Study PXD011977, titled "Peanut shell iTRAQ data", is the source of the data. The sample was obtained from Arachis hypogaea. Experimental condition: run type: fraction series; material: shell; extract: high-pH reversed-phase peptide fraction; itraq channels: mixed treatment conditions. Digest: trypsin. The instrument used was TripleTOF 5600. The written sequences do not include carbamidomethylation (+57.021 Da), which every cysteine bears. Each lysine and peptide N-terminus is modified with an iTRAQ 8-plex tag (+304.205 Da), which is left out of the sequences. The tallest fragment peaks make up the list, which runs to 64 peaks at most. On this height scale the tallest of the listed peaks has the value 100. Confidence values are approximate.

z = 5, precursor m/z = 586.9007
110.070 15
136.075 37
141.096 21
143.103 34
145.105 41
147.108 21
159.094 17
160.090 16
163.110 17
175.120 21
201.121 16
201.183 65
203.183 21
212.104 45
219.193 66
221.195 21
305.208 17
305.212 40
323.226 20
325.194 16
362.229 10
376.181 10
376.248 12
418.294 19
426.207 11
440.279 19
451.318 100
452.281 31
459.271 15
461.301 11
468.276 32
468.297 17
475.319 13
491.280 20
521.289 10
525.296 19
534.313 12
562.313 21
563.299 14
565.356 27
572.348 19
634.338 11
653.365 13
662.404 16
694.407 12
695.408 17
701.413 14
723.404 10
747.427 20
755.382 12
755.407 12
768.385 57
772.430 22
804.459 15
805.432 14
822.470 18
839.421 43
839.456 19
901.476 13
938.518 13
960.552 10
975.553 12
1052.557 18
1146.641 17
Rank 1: YGQDAVNVGDEGGFAPNIQENK
P(correct): 90%
Next best: none
Mods: only the fixed ones; Calculated mass: 2929.4667 Da; Precursor mass error: +0.1 ppm; Explained intensity: 34%; Bonds covered: 10 of 21; Residues the ladder does not order: V6-A15, P16-I18
Peak identities: imm Y (136.075), whole tag (305.212), a1 (440.279), y1 (451.318), y5-H2O²⁺ (459.271), b1 (468.276), b2 (525.296), y2 (565.356), b3 (653.365), y3 (694.407), b4 (768.385), y4-H2O (804.459), y4-NH3 (805.432), y4 (822.470), b5 (839.421), y7 (1146.641)